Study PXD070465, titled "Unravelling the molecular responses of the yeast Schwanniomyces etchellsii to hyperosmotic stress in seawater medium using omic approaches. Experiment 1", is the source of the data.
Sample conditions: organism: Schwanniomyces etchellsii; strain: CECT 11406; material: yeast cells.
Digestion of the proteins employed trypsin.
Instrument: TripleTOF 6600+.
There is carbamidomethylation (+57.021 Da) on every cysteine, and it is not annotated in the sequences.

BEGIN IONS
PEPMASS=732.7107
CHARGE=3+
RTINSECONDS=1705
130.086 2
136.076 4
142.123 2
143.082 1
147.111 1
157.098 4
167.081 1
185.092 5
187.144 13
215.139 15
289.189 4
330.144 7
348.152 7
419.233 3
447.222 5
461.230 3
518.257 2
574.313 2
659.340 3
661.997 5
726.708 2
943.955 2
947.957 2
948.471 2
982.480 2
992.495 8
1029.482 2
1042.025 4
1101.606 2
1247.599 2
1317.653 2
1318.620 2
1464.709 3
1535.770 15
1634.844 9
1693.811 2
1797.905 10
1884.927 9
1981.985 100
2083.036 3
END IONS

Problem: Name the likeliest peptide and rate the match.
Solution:
#1 ITPSYVAFTDEERLIGDAAK (confidence 0.98)

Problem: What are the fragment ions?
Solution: 147.111 [y1 +K] | 289.189 [y3 +AA] | 461.230 [y5 +GD] | 574.313 [y6 +I] | 1101.606 [y10] | 1317.653 [y12 +TD] | 659.340 [y12++] | 1464.709 [y13 +F] | 1535.770 [y14 +A] | 1634.844 [y15 +V] | 1797.905 [y16 +Y] | 1884.927 [y17 +S] | 1981.985 [y18 +P] | 2083.036 [y19 +T] | 1042.025 [y19++] | 215.139 [b2 +IT] | 130.086 [y1-NH3] | 982.480 [y18-H2O++] | 187.144 [a2] | 726.708 [precursor-H2O+++] | 143.082 [int. AA] | 157.098 [int. PS-CO] | 167.081 [int. PS-H2O] | 185.092 [int. PS] | 447.222 [int. PSYV] | 518.257 [int. PSYVA] | 136.076 [immonium Y]